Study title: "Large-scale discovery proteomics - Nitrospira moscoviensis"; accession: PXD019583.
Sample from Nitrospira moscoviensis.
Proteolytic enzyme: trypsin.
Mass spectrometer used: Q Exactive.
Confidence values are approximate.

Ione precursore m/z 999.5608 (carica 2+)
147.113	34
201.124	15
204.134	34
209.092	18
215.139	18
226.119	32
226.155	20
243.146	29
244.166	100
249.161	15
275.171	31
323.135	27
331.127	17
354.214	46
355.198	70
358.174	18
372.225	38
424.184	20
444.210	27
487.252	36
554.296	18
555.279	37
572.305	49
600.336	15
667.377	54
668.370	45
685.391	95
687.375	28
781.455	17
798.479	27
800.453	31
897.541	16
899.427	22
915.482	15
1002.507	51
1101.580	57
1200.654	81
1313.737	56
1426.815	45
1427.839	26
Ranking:
1. LTDNKLIVVSDLSLDQPK 99%
Modified residues: none; Formula: C88H152N22O30; Mass error: +1.3 ppm; Source protein: Large ribosomal subunit protein uL4 (rplD, A0A0K2G9L7); Protein positions: 118-135; Organism: Nitrospira moscoviensis; Stretches of unproven order: L1-T2, D3-N4
Peak assignments: {"244.166": "y2", "685.391": "b6", "1200.654": "y11", "355.198": "y3-NH3", "1101.580": "y10", "1313.737": "y12", "667.377": "b6-H2O", "1002.507": "y9", "572.305": "b5", "354.214": "y3-H2O", "1426.815": "y13", "372.225": "y3", "555.279": "b5-NH3", "487.252": "y4", "147.113": "y1", "226.119": "internal QP", "800.453": "y7", "243.146": "internal NK", "687.375": "y6", "444.210": "b4", "798.479": "b7", "226.155": "y2-H2O", "215.139": "b2", "554.296": "b5-H2O", "358.174": "internal DNK", "781.455": "b7-NH3", "331.127": "internal TDN", "897.541": "b8", "915.482": "y8", "201.124": "internal LS", "600.336": "y5"}